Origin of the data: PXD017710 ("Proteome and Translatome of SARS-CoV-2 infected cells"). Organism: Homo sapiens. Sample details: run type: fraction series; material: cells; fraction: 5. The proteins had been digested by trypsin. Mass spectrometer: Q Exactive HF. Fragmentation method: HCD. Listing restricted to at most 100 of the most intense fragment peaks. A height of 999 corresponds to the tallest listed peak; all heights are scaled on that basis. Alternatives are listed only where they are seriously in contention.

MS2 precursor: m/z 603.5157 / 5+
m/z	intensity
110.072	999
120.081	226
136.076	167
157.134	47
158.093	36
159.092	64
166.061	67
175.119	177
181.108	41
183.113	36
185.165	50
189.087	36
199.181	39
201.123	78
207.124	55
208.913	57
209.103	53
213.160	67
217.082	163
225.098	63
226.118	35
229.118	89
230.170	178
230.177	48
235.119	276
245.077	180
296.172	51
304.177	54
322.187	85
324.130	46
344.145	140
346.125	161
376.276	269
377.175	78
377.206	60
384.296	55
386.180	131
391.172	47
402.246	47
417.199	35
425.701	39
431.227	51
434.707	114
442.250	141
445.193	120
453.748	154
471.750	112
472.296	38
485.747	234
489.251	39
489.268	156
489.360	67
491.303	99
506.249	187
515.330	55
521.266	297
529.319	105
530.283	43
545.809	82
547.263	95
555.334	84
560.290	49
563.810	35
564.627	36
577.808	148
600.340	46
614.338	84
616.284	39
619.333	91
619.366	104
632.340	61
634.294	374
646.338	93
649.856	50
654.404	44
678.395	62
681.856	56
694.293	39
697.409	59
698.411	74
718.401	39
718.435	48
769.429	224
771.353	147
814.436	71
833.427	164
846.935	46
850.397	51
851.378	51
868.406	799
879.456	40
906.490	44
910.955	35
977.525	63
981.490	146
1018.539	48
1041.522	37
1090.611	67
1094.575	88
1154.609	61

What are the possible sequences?
  [TMT6plex]-M[Oxidation]EIVDHALHALTDEVIIPHSGWER | 99%

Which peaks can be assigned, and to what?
{"110.07": "H immonium", "158.09": "y1-NH3", "159.09": "W immonium", "175.12": "y1", "181.11": "internal HA-CO", "185.17": "internal IV-CO", "189.09": "internal TD-CO", "201.12": "internal EV-CO", "207.12": "internal PH-CO", "209.10": "internal HA", "213.16": "internal IV", "217.08": "internal TD", "225.10": "internal HS", "229.12": "internal EV", "230.17": "intact tag", "235.12": "internal PH", "245.08": "internal DE", "322.19": "internal HAL", "324.13": "internal DHA", "344.15": "internal DEV", "346.13": "internal TDE", "377.18": "y6-H2O²⁺", "377.21": "b1", "386.18": "y6²⁺", "425.70": "y7-H2O²⁺", "431.23": "b9³⁺", "434.71": "y7²⁺", "442.25": "b2-CH4SO", "445.19": "internal TDEV", "485.75": "b6²⁺", "506.25": "b2", "521.27": "b7²⁺", "547.26": "y4", "555.33": "b3-CH4SO", "564.63": "b13³⁺", "577.81": "b8²⁺", "616.28": "y5-H2O", "619.33": "b3", "634.29": "y5", "646.34": "b9²⁺", "654.40": "b4-CH4SO", "681.86": "b10²⁺", "694.29": "internal PHSGWE", "718.40": "b4", "769.43": "b5-CH4SO", "771.35": "y6", "833.43": "b5", "850.40": "y7-H2O", "851.38": "y7-NH3", "868.41": "y7", "906.49": "b6-CH4SO", "910.96": "b14²⁺", "977.53": "b7-CH4SO", "981.49": "y8", "1041.52": "b7", "1090.61": "b8-CH4SO", "1094.58": "y9", "1154.61": "b8"}